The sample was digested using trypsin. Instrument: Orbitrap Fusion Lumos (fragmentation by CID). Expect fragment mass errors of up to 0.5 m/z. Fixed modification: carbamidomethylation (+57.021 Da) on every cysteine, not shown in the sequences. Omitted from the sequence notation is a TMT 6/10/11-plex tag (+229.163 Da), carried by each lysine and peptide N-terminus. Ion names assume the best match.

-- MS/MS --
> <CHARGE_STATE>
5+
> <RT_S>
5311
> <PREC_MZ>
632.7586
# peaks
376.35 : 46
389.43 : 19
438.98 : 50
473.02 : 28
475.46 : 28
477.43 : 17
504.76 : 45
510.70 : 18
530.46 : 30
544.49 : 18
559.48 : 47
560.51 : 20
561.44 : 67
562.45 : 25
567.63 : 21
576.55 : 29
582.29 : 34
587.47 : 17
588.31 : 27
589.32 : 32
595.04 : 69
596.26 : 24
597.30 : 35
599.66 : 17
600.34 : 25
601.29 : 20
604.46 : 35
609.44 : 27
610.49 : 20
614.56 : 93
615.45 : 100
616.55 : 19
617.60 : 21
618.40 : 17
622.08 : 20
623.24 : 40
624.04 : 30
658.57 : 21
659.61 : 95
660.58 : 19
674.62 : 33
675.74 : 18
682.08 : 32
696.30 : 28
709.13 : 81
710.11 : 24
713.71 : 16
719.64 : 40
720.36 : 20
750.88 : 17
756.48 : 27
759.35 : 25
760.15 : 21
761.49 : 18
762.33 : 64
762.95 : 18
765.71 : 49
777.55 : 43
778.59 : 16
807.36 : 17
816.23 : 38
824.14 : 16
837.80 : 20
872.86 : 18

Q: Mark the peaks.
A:
376.35 y1
477.43 y2
576.55 y3
682.08 y16 3+
719.64 y17 3+
762.33 y18 3+
777.55 b5
816.23 b13 2+
872.86 b14 2+
778.59 b5 isotope

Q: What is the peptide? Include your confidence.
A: SIFEAVQINTQGILVEEERPTVTK
Confidence: 0.99